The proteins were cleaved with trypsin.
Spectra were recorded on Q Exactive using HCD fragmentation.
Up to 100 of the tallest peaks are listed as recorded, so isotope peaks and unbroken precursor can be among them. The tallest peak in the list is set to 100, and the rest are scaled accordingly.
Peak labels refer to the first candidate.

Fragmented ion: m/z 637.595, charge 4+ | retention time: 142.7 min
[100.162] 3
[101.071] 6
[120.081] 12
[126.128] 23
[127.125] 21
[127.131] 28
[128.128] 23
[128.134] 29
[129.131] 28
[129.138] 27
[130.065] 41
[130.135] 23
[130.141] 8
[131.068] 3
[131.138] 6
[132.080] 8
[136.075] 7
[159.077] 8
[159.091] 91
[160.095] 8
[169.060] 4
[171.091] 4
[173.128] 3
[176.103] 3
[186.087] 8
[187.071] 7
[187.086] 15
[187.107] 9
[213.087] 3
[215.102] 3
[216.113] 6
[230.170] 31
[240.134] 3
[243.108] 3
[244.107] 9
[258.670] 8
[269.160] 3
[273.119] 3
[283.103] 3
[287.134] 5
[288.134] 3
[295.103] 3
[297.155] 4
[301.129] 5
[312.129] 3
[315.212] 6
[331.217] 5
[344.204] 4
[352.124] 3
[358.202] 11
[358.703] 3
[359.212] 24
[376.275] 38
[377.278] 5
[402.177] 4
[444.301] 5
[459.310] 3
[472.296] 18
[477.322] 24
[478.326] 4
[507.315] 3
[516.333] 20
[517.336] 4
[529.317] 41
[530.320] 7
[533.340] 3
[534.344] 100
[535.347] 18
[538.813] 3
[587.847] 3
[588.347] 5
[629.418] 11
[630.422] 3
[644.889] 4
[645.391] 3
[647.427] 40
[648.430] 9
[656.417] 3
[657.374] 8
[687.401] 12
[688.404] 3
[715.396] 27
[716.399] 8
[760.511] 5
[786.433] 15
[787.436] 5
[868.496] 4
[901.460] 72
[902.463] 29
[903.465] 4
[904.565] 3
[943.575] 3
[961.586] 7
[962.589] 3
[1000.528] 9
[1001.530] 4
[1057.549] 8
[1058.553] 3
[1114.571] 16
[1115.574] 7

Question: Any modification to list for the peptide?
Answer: Yes. The peptide carries the following: a TMT 6/10/11-plex tag on the N-terminus and a TMT 6/10/11-plex tag on K21.

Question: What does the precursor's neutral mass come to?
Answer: It is 2546.351 Da, since (m/z − 1.00728) × 4 gives that value.

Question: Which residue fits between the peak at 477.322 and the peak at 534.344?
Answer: Delta = 57.022; match: glycine (G) (residue mass 57.021).

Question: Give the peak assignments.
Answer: y1 (376.275), y2 (477.322), y3 (534.344), y4 (647.427), y5 (760.511), y7 (904.565), y8 (961.586), b1 (359.212), b2 (472.296), b3 (529.317), b4 (715.396), b5 (786.433), b6 (901.460), b7 (1000.528), b8 (1057.549), b9 (1114.571), y2-H2O (459.310), y3-H2O (516.333), y3-H2O++ (258.670), y4-H2O (629.418), y4-H2O++ (315.212), y8-H2O (943.575), a1 (331.217), a2 (444.301), a4 (687.401), int(TG) (159.077), int(GQ) (186.087), int(AD) (187.071), int(DV-CO) (187.107), int(DV) (215.102), int(GW-CO) (216.113), int(GQG) (243.108), int(GW) (244.107), int(TGQ) (287.134), int(WT) (288.134), int(GGW) (301.129), int(GGWT) (402.177), Imm-Q (101.071), Imm-W (159.091), cleaved tag (230.170), tag reporter (126.128), tag reporter (127.125), tag reporter (127.131), tag reporter (128.128), tag reporter (128.134), tag reporter (129.131), tag reporter (129.138), tag reporter (130.135), tag reporter (130.141), tag reporter (131.138), Imm-W 13C (160.095), y1 13C (377.278), y2 13C (478.326), y3-H2O 13C (517.336), b3 13C (530.320), y3 13C (535.347), y4-H2O 13C (630.422), y4 13C (648.430), a4 13C (688.404), b4 13C (716.399), b5 13C (787.436), b6 13C (902.463), b6 13C2 (903.465), y8 13C (962.589), b7 13C (1001.530), b8 13C (1058.553), b9 13C (1115.574)

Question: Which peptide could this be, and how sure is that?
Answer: [+229.1629]-EIGWADVGGWTGQGGSILGTK[+229.1629]
Estimated confidence: secure
Lower-ranked matches: n/a

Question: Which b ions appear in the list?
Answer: b1, b2, b3, b4, b5, b6, b7, b8 and b9.